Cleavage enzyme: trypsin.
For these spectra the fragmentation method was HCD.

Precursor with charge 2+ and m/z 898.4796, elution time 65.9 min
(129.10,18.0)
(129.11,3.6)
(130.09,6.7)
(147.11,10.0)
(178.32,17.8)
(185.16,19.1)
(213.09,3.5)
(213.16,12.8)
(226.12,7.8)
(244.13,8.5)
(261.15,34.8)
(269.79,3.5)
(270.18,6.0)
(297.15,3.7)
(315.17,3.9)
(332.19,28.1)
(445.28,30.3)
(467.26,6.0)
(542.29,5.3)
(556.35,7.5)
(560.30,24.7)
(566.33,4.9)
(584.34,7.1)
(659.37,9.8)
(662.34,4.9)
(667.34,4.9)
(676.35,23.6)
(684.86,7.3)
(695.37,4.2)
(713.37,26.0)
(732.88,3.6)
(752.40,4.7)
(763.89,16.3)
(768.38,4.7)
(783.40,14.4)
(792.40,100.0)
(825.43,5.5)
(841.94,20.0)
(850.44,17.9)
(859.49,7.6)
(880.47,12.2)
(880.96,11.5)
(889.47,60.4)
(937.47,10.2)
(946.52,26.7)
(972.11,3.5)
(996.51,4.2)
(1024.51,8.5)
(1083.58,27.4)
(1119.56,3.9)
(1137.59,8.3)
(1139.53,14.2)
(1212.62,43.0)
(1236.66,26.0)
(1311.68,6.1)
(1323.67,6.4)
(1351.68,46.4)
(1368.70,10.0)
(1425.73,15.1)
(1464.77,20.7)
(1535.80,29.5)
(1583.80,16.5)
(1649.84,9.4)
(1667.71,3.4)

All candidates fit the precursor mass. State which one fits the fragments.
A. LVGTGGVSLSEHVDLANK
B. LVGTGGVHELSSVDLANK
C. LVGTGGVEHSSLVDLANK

Option C. Matched b and y ions by option: 28 for A, 30 for B and 34 for C.

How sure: 99%
Marked peaks: y(1)-H2O 129.10 | y(1)-NH3 130.09 | y(1) 147.11 | a(2) 185.16 | b(2) 213.16 | y(2)-NH3 244.13 | y(2) 261.15 | b(3) 270.18 | y(3)-NH3 315.17 | y(3) 332.19 | y(4) 445.28 | b(6)-H2O 467.26 | y(10)++ 542.29 | a(7) 556.35 | y(5) 560.30 | b(7)-H2O 566.33 | b(7) 584.34 | y(6) 659.37 | b(14)-H2O++ 667.34 | b(14)++ 676.35 | y(13)++ 684.86 | b(8)-H2O 695.37 | b(15)++ 732.88 | y(15)++ 763.89 | y(16)-H2O++ 783.40 | y(16)++ 792.40 | b(17)++ 825.43 | y(17)++ 841.94 | b(9) 850.44 | y(8) 859.49 | p-H2O++ 889.47 | b(10) 937.47 | y(9) 946.52 | a(11) 996.51 | b(11) 1024.51 | y(10) 1083.58 | b(12) 1137.59 | y(11) 1212.62 | b(13) 1236.66 | y(12) 1311.68 | b(14) 1351.68 | y(13) 1368.70 | y(14) 1425.73 | b(15) 1464.77 | b(16) 1535.80 | y(16) 1583.80 | b(17) 1649.84